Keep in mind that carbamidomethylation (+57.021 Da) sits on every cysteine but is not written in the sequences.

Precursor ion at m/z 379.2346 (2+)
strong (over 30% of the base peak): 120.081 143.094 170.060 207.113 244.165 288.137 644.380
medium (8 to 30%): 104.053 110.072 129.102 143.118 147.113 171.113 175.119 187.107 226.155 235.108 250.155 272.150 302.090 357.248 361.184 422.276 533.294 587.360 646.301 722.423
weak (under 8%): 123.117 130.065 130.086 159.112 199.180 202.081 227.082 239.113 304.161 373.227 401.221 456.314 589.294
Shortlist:
1. IGMVIPK, probability 0.99
Molecular formula: C35H64N8O8S; Calculated mass: 756.4568 Da; Precursor error: -2.8 ppm; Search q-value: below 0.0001; Stretches of unproven order: none
Assignments:
y1 147.113
y2 244.165
y3 357.248
y4 456.314
y5 587.360
y6 644.380
b2 171.113
b4 401.221
y1-H2O 129.102
y1-NH3 130.086
y2-H2O 226.155
a2 143.118
a4 373.227
internal-GMV 288.137
imm. M 104.053

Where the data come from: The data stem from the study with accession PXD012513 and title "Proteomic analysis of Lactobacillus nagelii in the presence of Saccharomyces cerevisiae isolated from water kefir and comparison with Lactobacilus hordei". Sample conditions: organism: Liquorilactobacillus hordei; strain: TMW 1.1822; material: whole culture cells; treatment: none (single culture); time: 10 hour; medium: water kefir medium. Digestion of the proteins employed trypsin. MS/MS on Q Exactive HF, fragmentation by HCD.